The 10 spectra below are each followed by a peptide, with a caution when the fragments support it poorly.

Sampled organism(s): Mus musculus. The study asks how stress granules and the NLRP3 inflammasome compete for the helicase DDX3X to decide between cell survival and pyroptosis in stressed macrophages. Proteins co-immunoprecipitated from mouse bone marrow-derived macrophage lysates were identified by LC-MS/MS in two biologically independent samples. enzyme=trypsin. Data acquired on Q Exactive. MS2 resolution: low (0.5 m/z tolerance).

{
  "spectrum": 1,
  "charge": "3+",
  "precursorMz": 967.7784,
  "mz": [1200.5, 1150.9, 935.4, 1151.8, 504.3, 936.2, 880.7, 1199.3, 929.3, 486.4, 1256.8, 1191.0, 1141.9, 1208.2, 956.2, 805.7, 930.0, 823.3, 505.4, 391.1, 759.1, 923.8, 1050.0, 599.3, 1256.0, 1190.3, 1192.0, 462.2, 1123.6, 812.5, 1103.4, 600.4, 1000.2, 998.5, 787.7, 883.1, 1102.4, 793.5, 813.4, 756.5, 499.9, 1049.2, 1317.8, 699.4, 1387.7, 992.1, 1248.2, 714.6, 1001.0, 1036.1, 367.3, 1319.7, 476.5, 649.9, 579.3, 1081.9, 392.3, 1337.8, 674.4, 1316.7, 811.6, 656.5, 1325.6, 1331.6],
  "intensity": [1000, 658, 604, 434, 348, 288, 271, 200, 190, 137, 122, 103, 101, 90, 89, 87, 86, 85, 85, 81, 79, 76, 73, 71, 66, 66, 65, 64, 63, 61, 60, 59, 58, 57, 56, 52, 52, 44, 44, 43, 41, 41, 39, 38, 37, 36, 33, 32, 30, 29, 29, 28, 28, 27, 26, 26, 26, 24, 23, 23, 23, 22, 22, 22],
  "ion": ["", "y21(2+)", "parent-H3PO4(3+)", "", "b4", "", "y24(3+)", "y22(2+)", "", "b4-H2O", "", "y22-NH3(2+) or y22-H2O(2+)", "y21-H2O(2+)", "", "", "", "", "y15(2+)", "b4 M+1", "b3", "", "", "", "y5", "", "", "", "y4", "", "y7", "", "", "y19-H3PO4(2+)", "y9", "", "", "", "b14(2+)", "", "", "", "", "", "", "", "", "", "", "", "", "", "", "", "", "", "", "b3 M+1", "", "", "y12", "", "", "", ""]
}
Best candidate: FDKLPGFGDS[Phospho]IEAQC[Carbamidomethyl]GTSVNVHSSLR (possible); else FDKLPGFGDSIEAQC[Carbamidomethyl]GT[Phospho]SVNVHSSLR (unlikely); else FDKLPGFGDSIEAQC[Carbamidomethyl]GTS[Phospho]VNVHSSLR (unlikely)
Source protein: Ovalbumin (SERPINB14, P01012)
Protein's organism: Gallus gallus
Precursor neutral mass: 2900.313 Da

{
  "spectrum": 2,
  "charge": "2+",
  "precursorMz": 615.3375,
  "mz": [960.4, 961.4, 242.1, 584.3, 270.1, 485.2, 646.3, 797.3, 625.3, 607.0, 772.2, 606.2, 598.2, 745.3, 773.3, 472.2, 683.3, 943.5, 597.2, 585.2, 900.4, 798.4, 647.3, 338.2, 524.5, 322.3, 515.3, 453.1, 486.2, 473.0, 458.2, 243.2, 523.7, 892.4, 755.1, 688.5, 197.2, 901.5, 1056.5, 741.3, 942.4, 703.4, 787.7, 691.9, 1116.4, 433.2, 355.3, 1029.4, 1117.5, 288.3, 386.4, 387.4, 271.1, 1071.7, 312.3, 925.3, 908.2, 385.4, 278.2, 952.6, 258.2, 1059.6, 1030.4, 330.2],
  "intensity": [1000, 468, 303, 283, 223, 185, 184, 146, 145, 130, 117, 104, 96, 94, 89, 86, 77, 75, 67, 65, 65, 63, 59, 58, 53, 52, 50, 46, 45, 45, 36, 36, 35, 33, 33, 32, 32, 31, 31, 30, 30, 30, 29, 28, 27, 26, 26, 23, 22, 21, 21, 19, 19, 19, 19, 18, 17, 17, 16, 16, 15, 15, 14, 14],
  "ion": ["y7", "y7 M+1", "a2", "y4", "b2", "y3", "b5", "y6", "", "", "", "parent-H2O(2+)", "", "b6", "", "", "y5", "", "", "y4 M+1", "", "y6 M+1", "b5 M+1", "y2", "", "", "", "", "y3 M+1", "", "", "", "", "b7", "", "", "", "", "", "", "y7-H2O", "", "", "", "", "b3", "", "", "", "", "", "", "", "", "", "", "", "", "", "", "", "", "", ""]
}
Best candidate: [Carbamidomethyl]-LVYNVVFYR (likely)
Precursor neutral mass: 1228.660 Da

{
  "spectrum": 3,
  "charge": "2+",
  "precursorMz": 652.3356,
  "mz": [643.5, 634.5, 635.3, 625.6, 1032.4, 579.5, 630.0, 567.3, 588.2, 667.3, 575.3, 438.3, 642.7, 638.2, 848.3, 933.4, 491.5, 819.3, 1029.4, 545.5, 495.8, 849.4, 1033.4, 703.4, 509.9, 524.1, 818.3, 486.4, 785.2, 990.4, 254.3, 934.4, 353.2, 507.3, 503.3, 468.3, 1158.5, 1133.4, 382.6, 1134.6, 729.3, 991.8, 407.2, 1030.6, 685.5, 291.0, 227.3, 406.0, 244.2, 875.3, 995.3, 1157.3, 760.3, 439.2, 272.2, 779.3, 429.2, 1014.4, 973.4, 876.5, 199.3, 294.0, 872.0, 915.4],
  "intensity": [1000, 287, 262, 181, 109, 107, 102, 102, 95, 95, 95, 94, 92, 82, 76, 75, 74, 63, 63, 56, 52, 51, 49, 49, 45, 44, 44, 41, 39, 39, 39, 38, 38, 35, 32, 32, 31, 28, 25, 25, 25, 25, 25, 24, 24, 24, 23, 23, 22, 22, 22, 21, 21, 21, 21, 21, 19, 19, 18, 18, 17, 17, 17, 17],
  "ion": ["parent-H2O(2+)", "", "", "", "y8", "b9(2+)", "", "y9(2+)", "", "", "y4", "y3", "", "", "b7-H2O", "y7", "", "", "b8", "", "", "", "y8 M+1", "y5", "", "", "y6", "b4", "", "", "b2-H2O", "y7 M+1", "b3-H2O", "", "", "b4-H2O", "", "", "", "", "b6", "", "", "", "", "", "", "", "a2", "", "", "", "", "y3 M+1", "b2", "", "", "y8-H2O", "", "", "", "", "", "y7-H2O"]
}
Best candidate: [Carbamidomethyl]-ITVDDKHYQK (probable)
Mods: carbamidomethylation on the N-terminus
Matched intensity: 49%
Source protein: Alpha-S2-casein (CSN1S2, P02663)
Protein's organism: Bos taurus
Precursor neutral mass: 1302.657 Da

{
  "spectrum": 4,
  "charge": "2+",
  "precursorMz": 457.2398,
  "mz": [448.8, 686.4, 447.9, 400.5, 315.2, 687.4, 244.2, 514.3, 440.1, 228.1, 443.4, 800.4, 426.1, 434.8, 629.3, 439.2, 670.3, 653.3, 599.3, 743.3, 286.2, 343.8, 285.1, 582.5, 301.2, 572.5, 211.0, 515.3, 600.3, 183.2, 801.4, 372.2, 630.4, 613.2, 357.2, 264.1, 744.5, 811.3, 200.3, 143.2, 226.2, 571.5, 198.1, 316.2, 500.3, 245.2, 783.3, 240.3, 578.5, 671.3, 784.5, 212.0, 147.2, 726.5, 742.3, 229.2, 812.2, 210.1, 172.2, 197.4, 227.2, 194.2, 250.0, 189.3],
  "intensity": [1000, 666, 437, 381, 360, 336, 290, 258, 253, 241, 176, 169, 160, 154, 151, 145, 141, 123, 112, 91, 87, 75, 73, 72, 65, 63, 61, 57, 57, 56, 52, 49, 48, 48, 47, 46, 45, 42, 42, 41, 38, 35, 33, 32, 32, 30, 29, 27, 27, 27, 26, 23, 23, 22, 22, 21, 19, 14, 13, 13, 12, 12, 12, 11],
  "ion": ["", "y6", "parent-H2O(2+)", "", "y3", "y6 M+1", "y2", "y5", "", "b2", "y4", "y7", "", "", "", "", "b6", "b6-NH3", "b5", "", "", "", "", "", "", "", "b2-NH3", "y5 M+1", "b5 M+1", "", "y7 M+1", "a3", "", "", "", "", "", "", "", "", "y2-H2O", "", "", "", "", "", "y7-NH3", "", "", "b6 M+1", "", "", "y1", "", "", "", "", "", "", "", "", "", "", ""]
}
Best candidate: LND[Carbamidomethyl]AQAPK (likely); else [Carbamidomethyl]-LNDAQAPK (unlikely)
Precursor neutral mass: 912.465 Da

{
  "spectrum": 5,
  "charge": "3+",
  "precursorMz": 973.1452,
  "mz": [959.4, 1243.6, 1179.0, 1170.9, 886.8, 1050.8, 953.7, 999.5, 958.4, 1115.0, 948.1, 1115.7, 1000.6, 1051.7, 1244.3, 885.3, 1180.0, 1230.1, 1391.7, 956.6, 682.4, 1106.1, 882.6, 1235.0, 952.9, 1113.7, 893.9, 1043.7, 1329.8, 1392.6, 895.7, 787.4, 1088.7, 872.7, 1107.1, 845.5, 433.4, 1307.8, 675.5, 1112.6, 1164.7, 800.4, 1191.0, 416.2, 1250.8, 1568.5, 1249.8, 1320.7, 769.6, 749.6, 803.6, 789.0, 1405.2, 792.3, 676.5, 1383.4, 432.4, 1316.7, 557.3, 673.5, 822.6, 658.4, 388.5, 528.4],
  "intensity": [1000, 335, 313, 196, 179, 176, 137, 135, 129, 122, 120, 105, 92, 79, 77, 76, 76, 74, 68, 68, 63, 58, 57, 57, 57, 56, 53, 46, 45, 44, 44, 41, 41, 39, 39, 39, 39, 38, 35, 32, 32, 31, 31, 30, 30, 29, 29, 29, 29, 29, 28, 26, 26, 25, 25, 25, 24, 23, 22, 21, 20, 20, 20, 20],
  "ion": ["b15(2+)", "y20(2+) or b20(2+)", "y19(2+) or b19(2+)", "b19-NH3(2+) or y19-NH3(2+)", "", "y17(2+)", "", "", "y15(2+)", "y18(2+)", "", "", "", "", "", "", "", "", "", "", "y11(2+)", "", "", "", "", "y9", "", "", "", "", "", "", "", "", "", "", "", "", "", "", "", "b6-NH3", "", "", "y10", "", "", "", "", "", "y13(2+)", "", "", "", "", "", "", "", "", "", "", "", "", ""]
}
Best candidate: FNK[Acetyl]EQQNAFYEILHLPNLN[Deamidated]EEQR (unlikely); else FNK[Acetyl]EQQNAFYEILHLPNLNEEQ[Deamidated]R (unlikely); else FNK[Acetyl]EQQNAFYEILHLPN[Deamidated]LNEEQR (unlikely)
Source protein: Immunoglobulin G-binding protein A (spa, P38507)
Protein's organism: Staphylococcus aureus
Precursor neutral mass: 2916.414 Da

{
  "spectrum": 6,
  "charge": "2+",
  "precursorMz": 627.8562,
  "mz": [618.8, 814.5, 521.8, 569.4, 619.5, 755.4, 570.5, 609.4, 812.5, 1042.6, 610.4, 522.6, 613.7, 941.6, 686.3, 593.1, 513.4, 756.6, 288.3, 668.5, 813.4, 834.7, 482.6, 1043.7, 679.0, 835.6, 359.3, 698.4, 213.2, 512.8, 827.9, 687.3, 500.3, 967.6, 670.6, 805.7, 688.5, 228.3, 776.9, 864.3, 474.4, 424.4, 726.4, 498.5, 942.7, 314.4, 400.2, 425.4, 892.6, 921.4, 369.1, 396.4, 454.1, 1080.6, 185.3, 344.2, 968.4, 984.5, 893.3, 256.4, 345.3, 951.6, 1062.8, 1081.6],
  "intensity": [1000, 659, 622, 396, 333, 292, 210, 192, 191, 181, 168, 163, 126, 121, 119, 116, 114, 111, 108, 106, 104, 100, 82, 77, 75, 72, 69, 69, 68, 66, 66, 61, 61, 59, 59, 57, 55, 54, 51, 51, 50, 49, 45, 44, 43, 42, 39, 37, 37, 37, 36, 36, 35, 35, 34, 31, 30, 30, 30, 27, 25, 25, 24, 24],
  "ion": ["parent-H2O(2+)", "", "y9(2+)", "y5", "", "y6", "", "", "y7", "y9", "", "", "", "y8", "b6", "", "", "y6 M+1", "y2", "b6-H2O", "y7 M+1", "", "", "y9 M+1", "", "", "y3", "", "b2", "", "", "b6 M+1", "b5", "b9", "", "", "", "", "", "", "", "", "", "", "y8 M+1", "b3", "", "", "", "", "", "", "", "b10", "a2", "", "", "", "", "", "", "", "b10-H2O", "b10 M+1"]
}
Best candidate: VLTEGE[Carbamidomethyl]PLALR (possible); else VLTE[Carbamidomethyl]GEPLALR (unlikely)
Precursor neutral mass: 1253.698 Da

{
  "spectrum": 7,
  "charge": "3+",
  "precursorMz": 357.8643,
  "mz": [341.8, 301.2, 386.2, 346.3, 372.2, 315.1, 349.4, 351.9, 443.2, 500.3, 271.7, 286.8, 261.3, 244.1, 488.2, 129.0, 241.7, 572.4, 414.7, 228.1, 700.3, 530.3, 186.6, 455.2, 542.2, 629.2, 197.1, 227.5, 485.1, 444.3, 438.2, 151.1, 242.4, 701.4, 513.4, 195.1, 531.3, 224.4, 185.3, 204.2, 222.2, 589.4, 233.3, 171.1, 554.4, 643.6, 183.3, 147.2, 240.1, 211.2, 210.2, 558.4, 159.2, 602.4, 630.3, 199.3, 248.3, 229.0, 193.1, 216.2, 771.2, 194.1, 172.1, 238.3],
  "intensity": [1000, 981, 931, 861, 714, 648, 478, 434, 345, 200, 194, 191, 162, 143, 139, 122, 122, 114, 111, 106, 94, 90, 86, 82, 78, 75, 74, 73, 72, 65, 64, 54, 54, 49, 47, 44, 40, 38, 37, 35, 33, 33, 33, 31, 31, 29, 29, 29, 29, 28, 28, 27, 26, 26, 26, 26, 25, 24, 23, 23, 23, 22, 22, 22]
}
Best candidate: no peptide assigned
Precursor neutral mass: 1070.571 Da

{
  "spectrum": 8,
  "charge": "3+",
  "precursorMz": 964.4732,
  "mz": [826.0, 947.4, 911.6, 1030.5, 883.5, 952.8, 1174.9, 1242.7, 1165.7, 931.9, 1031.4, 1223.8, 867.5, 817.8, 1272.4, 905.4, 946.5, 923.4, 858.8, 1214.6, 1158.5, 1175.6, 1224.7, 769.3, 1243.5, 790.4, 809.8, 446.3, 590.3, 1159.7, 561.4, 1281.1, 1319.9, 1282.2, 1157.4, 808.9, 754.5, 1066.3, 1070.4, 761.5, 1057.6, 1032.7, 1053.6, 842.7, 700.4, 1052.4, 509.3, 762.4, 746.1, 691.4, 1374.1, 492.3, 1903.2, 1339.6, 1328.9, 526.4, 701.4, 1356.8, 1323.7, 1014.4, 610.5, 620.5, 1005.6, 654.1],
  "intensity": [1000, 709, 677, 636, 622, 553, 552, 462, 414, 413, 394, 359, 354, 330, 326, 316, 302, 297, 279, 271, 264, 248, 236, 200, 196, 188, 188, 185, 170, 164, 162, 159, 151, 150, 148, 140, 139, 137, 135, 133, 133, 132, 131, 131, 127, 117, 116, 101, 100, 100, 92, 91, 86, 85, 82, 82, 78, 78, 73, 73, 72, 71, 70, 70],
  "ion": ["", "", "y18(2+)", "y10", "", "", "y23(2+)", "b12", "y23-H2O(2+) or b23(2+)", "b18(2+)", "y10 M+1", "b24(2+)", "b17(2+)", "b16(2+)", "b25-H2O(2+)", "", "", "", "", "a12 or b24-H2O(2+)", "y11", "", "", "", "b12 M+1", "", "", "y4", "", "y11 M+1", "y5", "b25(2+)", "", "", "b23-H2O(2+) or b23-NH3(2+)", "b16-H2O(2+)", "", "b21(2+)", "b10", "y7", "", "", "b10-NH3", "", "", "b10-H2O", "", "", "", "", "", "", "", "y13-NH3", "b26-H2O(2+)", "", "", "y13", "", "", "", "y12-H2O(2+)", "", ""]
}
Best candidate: EDGNKPGKEDGN[Deamidated]GVHVVKPGDTVN[Deamidated]DIAK (likely)
Precursor neutral mass: 2890.398 Da

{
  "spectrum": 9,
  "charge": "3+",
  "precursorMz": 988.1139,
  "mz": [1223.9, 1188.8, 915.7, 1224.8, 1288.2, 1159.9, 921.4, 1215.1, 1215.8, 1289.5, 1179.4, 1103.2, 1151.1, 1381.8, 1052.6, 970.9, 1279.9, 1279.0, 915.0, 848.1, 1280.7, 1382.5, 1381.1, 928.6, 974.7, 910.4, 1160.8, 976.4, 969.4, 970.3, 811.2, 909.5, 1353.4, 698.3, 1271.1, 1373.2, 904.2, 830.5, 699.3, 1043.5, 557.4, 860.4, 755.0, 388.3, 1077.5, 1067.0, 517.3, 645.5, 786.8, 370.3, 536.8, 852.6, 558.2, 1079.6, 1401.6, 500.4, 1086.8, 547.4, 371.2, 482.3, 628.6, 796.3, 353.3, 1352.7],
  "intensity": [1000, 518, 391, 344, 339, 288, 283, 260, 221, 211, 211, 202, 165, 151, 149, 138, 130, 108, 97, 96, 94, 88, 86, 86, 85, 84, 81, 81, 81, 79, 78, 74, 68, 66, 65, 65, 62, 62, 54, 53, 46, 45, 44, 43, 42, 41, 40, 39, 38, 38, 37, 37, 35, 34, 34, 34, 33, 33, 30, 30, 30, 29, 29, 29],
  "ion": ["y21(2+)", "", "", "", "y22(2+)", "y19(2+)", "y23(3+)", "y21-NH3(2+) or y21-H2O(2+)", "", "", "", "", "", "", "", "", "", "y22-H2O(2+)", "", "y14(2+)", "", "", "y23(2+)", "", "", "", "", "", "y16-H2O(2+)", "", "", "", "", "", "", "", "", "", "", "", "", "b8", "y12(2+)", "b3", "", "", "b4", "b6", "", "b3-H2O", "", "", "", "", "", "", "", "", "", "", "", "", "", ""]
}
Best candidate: SNWEAGNTFTC[Carbamidomethyl]SVLHEGLHNH[Carbamidomethyl]HTEK (unlikely); else SNWEAGNTFTC[Carbamidomethyl]SVLHEGLH[Carbamidomethyl]NHHTEK (unlikely); else SNWEAGNTFTC[Carbamidomethyl]SVLH[Carbamidomethyl]EGLHNHHTEK (unlikely); else SNWEAGNTFTC[Carbamidomethyl]SVLHE[Carbamidomethyl]GLHNHHTEK (unlikely)
Precursor neutral mass: 2961.320 Da

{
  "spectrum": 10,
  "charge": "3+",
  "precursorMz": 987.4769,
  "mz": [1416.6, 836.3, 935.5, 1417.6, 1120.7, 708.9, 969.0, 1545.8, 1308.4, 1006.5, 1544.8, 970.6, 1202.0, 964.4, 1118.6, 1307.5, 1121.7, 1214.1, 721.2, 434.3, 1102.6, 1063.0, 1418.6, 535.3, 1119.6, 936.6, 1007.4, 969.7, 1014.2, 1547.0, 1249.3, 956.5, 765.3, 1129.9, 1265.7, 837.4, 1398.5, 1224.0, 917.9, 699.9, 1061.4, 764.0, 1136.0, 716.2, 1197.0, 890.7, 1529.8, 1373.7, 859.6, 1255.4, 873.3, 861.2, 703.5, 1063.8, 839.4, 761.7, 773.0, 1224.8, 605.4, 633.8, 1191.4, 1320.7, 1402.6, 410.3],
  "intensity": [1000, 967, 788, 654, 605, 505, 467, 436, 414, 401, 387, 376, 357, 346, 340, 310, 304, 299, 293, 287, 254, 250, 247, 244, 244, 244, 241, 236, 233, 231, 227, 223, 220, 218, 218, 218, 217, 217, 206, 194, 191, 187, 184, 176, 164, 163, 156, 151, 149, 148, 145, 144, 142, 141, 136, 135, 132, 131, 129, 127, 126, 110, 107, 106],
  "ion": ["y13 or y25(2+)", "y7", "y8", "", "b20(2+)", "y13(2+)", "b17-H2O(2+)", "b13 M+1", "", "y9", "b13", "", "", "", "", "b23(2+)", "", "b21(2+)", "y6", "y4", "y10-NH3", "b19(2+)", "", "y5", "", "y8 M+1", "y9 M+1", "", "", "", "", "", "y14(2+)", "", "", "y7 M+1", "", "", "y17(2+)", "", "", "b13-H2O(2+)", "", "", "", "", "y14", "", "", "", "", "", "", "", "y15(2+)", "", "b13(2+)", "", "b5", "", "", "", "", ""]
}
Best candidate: KEFSLTC[Carbamidomethyl]M[Oxidation]ITGFLPAEIAVDWTSN[Deamidated]GR (probable)
Mods: carbamidomethylation on C7, oxidation on M8 and deamidation on N24
Matched intensity: 53%
Precursor neutral mass: 2959.409 Da